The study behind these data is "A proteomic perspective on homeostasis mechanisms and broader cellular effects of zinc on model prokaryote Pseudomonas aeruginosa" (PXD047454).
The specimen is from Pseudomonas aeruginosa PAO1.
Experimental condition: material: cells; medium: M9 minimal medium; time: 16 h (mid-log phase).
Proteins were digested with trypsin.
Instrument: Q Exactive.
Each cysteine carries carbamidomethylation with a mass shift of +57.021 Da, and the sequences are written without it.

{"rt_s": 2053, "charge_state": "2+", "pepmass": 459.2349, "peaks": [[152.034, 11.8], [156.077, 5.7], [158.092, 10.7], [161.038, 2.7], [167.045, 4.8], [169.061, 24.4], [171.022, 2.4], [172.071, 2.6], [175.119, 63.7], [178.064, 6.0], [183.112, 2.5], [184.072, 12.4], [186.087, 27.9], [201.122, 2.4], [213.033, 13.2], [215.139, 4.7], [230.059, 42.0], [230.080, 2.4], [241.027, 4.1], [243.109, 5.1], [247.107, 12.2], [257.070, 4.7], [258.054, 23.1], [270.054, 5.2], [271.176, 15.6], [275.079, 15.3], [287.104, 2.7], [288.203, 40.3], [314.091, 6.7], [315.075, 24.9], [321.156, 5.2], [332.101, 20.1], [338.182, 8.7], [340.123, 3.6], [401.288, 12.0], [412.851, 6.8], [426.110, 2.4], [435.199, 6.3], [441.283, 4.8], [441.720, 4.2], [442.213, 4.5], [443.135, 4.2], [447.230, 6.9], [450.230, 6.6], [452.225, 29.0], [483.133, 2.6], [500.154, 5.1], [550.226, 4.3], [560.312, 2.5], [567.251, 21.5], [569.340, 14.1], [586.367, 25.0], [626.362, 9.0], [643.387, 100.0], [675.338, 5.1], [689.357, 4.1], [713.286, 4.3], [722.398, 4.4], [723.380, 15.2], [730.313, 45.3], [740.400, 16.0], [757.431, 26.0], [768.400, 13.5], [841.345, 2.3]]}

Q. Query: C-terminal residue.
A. R (arginine).

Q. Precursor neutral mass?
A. Take the m/z, subtract 1.00728, multiply what remains by 2, and you get 916.455 Da.

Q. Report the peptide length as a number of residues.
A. Residues: 8.

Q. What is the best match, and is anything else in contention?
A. CNGQGIIR 0.99

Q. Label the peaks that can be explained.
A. y1 = 175.119; y2 = 288.203; y3 = 401.288; y5 = 586.367; y6 = 643.387; y7 = 757.431; b2 = 275.079; b3 = 332.101; y1-NH3 = 158.092; y2-NH3 = 271.176; y4-NH3 = 441.283; y5-NH3 = 569.340; y6-NH3 = 626.362; y7-NH3 = 740.400; b2-H2O = 257.070; b2-NH3 = 258.054; b3-H2O = 314.091; b3-NH3 = 315.075; b4-NH3 = 443.135; b5-NH3 = 500.154; parent-H2O++ = 450.230; int(NG) = 172.071; int(GQ) = 186.087; int(GQG) = 243.109

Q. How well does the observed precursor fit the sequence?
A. The error is +0.4 ppm relative to the theoretical m/z of 459.2347.

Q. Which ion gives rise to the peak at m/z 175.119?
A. m/z 175.119 is labelled y1, which refers to the last residue (R), charge 1+.

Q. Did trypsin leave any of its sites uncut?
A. No missed cleavages.